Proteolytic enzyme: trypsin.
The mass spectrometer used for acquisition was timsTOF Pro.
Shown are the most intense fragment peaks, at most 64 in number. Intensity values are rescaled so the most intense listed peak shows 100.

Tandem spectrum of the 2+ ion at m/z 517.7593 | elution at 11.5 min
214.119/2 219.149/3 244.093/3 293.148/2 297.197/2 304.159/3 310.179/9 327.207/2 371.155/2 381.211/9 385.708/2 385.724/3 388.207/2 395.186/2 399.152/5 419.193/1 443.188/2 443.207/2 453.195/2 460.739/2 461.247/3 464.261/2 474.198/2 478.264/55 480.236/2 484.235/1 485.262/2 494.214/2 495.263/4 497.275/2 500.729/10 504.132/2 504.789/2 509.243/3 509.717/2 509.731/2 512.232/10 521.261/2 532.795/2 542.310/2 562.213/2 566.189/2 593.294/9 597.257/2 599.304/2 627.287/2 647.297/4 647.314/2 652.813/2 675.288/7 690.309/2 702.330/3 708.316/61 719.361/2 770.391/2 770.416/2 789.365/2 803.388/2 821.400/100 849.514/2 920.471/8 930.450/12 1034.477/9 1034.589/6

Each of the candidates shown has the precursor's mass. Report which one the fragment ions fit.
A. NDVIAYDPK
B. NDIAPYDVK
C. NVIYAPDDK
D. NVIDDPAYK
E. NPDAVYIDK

D = NVIDDPAYK. b and y ion matches: 3 for A, 2 for B, 6 for C, 10 for D and 2 for E.

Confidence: 0.99
Peak labels: 821.400 y7+ | 708.316 y6+ | 478.264 y4+ | 310.179 y2+ | 593.294 y5+ | 381.211 y3+ | 920.471 y8+ | 399.152 int(DDPA) | 509.243 precursor-NH3++ | 461.247 y4-NH3+ | 214.119 b2+ | 690.309 y6-H2O+ | 293.148 y2-NH3+ | 460.739 y8++ | 803.388 y7-H2O+ | 327.207 b3+